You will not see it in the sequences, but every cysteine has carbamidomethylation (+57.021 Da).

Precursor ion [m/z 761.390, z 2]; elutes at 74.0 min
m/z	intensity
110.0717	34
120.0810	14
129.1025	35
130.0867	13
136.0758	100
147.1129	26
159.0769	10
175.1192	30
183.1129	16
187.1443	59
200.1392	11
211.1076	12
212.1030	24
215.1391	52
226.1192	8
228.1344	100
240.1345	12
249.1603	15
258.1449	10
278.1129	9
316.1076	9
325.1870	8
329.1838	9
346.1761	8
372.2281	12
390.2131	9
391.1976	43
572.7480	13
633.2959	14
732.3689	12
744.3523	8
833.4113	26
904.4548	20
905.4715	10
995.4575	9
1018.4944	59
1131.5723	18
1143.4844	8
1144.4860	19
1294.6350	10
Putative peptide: LNYINATVNESQR
Estimated probability: 99%
Other candidates: none in contention
PTMs: none; Share of listed intensity explained: 52%; Cleavages seen: 9 of 12; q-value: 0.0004; Organism: Caenorhabditis elegans; Measured neutral mass: 1520.765 Da
Marked peaks: 175.1192 [y1+], 390.2131 [y3+], 633.2959 [y5+], 732.3689 [y6+], 833.4113 [y7+], 904.4548 [y8+], 1018.4944 [y9+], 1131.5723 [y10+], 1294.6350 [y11+], 228.1344 [b2+], 391.1976 [b3+], 211.1076 [b2-NH3+], 200.1392 [a2+], 278.1129 [NY internal], 136.0758 [immonium Y]

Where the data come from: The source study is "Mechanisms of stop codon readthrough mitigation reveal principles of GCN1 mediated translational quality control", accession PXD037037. Organisms in this study: Caenorhabditis elegans and Homo sapiens. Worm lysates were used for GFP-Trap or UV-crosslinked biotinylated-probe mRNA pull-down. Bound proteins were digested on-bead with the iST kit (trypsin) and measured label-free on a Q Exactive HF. Proteins were proteolysed with trypsin. Mass spectrometer: Q Exactive HF. Fragmentation method: HCD.